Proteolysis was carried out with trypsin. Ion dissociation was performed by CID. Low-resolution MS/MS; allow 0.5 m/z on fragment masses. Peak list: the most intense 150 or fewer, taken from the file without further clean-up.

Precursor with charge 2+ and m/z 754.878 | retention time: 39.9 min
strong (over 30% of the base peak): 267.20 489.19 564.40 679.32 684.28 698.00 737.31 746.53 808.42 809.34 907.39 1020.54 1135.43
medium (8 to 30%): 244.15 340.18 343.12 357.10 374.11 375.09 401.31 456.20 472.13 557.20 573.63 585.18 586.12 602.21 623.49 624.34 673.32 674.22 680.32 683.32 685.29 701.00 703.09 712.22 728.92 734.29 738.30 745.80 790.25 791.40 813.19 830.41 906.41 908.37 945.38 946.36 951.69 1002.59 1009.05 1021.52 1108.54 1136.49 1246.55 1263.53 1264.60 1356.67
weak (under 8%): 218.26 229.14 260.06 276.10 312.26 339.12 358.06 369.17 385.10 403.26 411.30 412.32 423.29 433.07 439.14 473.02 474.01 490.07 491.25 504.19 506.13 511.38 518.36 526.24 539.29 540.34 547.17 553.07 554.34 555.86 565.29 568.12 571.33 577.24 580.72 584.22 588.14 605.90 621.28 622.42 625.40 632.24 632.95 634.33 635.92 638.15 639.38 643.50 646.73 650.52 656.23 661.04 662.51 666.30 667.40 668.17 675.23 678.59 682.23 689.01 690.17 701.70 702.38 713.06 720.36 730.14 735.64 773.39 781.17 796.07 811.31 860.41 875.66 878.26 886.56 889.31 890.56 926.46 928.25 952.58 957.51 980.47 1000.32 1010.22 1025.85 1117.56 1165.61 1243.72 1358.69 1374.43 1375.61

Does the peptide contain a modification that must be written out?
Yes: a heavy SILAC label on K10 and a heavy SILAC label on K12.

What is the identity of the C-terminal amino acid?
K, that is, lysine.

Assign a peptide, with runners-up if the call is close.
NMQDLVEDYK(+6)NK(+6) [99%]

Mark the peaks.
y2 (267.20); b3-NH3 (357.10); b3-NH3 isotope (358.06); b3 (374.11); y3 (401.31); b4-NH3 (472.13); b4-NH3 isotope (473.02); b4 (489.19); b4 isotope (490.07); y4 (564.40); y4 isotope (565.29); b5-H2O (584.22); b5-NH3 (585.18); b5 (602.21); a6 (673.32); y5 (679.32); y5 isotope (680.32); b6-H2O (683.32); b6-NH3 (684.28); b6-NH3 isotope (685.29); y11++ (698.00); precursor-H2O++ (745.80); y6 (808.42); y6 isotope (809.34); b7 (830.41); y7 (907.39); y7 isotope (908.37); b8 (945.38); b8 isotope (946.36); y8 (1020.54); y8 isotope (1021.52); b9 (1108.54); y9-H2O (1117.56); y9 (1135.43); y9 isotope (1136.49); y10-NH3 (1246.55); y10 (1263.53); y10 isotope (1264.60); b11 (1356.67)

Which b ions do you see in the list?
b3, b4, b5, b7, b8, b9 and b11.

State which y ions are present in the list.
y2, y3, y4, y5, y6, y7, y8, y9, y10 and y11.